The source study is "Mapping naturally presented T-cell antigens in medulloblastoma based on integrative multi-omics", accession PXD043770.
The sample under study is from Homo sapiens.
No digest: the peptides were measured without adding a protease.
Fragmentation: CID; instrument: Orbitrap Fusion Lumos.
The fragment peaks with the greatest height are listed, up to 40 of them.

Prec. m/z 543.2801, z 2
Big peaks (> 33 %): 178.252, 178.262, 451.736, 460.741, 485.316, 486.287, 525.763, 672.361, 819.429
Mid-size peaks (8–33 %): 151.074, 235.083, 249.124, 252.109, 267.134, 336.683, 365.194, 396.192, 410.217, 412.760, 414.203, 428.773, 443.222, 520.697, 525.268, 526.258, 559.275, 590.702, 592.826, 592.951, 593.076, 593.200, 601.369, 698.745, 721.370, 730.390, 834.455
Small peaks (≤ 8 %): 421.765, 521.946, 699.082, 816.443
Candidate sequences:
1. NHLGHIFTF, very strong, 99%
Modified residues: none
Elemental formula: C52H72N14O12
Theoretical neutral mass: 1084.5454 Da
Share of listed intensity explained: 39%
Species: Homo sapiens
Measured neutral mass: 1084.546 Da
Stretches of unproven order: N1-H2, G4-H5
Interpreted peaks: b2-17 (235.08), y2-18 (249.12), b2 (252.11), y2 (267.13), b6^2 (336.68), b3 (365.19), y3-18 (396.19), b7^2 (410.22), y3 (414.20), b8-18^2 (451.74), b8^2 (460.74), b5 (559.28), b6 (672.36), y6 (721.37), y7-18 (816.44), b7 (819.43), y7 (834.46)